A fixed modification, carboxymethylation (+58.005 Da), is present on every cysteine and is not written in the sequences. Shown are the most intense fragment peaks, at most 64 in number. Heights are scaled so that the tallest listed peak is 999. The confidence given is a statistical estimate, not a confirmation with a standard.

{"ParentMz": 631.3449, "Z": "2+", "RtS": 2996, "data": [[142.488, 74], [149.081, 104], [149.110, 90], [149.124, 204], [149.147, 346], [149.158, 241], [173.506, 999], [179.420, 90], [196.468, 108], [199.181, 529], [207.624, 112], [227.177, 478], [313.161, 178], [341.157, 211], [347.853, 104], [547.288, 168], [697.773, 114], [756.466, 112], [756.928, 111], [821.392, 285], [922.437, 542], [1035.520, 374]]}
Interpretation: ILITCLSTSPR [high, 90%]
Modifications: only the fixed ones; Elemental formula: C54H96N14O18S; Calculated monoisotopic mass: 1260.6748 Da; Error: +0.4 ppm; Neutral mass: 1260.675 Da; Stretches of unproven order: C5-L6, S7-R11
Assigned peaks: 547.29 y_5; 821.39 y_7; 922.44 y_8; 1035.52 y_9; 227.18 b_2; 199.18 a_2

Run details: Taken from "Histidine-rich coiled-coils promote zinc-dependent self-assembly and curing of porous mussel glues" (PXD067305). Species: Mytilus edulis. Digest: trypsin. Data acquired on Orbitrap Fusion.